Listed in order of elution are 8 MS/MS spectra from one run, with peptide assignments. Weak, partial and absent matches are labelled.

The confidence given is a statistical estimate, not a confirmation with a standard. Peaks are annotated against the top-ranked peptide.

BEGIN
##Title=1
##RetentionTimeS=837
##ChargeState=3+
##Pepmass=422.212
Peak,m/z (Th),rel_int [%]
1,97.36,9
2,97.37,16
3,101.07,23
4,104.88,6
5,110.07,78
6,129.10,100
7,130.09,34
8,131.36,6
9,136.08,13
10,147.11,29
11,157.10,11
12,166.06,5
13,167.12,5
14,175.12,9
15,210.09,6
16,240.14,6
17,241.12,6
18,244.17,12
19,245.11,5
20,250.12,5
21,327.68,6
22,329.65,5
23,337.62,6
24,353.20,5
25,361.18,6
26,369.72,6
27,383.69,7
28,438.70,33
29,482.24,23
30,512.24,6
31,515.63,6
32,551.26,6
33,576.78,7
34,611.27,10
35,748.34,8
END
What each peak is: no assignments
Rank 1: no peptide assigned

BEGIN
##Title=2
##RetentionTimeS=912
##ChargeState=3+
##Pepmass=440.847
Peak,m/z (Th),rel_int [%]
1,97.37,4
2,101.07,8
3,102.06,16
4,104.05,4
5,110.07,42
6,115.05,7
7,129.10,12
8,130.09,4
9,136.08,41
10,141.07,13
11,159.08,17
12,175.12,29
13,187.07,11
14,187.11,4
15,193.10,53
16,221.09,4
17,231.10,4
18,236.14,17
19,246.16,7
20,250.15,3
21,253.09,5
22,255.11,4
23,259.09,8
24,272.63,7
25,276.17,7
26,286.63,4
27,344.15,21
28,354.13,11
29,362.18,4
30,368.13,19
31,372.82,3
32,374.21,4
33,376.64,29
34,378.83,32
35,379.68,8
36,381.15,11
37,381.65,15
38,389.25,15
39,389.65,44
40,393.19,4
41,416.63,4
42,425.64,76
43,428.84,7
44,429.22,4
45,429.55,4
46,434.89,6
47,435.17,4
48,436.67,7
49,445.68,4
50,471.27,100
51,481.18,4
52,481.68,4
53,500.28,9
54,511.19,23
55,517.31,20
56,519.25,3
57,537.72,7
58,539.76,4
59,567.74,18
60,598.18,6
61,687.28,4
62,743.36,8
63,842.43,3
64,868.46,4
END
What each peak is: no assignments
Rank 1: unidentified

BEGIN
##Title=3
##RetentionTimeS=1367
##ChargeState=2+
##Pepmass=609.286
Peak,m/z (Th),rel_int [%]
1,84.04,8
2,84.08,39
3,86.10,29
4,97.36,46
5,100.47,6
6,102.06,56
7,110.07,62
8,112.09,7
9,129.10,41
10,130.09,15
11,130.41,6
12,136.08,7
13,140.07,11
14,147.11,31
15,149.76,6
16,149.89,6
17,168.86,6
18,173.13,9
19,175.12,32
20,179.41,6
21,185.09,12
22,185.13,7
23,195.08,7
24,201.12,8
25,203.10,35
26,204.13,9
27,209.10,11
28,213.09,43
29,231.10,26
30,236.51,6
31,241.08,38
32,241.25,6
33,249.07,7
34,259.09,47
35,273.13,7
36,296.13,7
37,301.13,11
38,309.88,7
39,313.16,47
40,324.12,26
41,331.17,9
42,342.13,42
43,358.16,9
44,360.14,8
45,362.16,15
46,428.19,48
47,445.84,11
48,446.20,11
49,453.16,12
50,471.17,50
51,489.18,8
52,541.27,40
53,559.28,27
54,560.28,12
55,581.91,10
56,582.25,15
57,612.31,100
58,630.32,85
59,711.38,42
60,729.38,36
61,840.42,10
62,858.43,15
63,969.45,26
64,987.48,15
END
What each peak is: no assignments
Rank 1: no reliable match

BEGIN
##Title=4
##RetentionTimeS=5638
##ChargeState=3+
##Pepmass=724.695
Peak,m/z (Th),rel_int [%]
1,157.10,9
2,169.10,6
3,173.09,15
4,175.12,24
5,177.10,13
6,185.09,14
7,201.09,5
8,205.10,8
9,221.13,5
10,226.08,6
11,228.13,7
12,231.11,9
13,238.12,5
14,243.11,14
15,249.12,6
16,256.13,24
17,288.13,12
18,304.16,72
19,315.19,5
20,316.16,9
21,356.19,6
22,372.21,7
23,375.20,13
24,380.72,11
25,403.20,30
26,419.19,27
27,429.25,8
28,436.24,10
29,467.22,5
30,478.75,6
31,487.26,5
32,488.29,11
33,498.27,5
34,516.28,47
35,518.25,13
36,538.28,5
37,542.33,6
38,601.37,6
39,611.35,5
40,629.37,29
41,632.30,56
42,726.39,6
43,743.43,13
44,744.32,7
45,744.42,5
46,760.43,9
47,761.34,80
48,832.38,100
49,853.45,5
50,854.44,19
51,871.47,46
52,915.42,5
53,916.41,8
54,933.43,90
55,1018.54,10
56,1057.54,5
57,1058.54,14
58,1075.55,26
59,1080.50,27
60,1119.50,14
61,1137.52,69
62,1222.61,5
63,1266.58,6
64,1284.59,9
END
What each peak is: no assignments
Rank 1: none found

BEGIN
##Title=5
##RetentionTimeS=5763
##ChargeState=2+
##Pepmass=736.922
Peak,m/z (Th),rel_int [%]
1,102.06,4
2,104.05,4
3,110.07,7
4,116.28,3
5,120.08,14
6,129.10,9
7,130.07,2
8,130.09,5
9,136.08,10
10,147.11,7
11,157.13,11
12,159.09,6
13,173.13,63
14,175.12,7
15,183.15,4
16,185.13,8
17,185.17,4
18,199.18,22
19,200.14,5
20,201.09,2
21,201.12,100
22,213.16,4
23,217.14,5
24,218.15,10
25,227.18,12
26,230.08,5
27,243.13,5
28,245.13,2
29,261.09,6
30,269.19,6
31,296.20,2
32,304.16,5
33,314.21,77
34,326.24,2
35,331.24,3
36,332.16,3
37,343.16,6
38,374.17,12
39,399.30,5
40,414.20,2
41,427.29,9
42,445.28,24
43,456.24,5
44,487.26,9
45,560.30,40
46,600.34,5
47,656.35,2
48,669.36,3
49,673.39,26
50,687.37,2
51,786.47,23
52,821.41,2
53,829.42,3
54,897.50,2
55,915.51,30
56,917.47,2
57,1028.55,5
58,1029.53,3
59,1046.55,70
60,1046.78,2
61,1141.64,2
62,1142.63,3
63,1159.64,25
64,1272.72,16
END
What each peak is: no assignments
Rank 1: unidentified

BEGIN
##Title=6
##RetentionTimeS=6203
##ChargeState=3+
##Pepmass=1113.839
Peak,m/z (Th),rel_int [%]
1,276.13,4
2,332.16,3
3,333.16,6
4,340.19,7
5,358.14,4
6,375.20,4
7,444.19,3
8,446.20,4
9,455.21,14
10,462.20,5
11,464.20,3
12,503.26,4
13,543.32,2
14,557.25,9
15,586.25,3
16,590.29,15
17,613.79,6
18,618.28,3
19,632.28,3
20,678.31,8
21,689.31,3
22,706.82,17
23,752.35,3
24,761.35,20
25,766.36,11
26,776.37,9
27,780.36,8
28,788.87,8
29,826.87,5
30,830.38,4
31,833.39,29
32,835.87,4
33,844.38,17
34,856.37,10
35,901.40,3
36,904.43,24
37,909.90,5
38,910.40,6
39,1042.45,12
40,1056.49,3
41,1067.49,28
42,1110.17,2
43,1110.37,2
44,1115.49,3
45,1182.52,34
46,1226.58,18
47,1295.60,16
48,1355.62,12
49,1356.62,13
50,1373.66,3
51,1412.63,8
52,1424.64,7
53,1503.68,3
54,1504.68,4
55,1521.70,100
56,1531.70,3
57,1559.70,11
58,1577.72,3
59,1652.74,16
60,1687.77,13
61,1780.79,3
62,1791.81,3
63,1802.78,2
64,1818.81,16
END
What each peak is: no assignments
Rank 1: none found

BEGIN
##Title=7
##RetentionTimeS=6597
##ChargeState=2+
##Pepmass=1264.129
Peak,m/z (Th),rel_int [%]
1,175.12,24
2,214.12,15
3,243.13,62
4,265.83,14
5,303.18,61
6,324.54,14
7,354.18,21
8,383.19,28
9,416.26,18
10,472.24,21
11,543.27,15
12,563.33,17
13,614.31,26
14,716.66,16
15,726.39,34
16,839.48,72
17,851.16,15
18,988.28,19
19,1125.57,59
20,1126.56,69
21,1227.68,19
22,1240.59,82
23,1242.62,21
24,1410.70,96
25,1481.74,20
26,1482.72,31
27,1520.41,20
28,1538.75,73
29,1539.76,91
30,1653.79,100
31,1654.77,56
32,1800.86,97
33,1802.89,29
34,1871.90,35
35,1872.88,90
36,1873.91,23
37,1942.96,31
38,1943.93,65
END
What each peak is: no assignments
Rank 1: unknown

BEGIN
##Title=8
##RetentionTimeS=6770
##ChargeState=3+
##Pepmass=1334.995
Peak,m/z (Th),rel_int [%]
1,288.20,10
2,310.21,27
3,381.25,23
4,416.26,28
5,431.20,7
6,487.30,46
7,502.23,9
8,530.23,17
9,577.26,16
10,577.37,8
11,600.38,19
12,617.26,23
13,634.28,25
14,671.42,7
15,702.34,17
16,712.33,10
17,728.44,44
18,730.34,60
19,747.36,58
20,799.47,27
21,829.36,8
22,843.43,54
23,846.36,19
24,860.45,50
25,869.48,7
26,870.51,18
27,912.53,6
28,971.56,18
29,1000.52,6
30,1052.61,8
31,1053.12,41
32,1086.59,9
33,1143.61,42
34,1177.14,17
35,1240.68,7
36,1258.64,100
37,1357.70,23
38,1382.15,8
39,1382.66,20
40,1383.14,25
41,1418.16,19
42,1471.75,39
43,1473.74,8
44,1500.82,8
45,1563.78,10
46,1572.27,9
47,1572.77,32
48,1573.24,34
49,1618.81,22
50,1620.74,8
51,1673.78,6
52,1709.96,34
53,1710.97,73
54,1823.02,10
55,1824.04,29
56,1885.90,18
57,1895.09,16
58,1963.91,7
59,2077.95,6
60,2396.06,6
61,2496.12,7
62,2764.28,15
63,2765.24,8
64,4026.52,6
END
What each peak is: no assignments
Rank 1: not identified

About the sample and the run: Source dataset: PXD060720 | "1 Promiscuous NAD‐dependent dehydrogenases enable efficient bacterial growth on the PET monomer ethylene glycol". Species sampled: Paracoccus denitrificans SD1. Conditions of this sample: material: cells. The protease used was trypsin. The measurements used Orbitrap Exploris 480 as the mass spectrometer and HCD for fragmentation.